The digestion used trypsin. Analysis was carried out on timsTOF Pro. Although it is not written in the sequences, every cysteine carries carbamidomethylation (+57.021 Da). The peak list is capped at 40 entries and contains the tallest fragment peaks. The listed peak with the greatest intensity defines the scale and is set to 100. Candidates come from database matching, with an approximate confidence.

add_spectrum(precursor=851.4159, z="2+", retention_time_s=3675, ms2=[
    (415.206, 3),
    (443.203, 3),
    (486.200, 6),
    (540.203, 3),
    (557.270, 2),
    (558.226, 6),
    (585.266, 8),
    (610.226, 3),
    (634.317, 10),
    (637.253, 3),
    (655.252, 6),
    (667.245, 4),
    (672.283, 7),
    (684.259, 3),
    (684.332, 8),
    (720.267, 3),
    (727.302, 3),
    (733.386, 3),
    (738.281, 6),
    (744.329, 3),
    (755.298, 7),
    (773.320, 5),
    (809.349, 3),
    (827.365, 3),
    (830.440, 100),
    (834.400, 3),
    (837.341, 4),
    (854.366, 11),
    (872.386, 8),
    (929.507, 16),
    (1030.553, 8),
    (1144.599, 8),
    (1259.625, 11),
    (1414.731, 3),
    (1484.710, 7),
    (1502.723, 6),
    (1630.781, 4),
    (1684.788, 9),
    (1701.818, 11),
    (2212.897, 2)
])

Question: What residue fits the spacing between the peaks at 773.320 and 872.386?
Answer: They sit 99.066 apart, and that matches valine (V) (residue mass 99.068).

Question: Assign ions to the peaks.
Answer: y(5) (634.317) | y(6) (733.386) | y(7) (830.440) | y(8) (929.507) | y(9) (1030.553) | y(10) (1144.599) | y(11) (1259.625) | y(13) (1502.723) | y(14) (1630.781) | b(4) (443.203) | b(5) (558.226) | b(7) (773.320) | b(8) (872.386) | y(13)-H2O (1484.710) | b(8)-H2O (854.366) | a(4) (415.206) | p (1701.818) | internal-PVCE (486.200) | internal-PVCEV (585.266) | internal-PVCEVV (684.332)

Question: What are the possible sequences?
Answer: AQGWDNTVPVCEVVK
Probability correct: 99%
Competing matches: none

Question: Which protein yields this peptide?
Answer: Complement factor H-like (LOC113065130, A0A6P6M7B0, Carassius auratus), residues 129 to 143.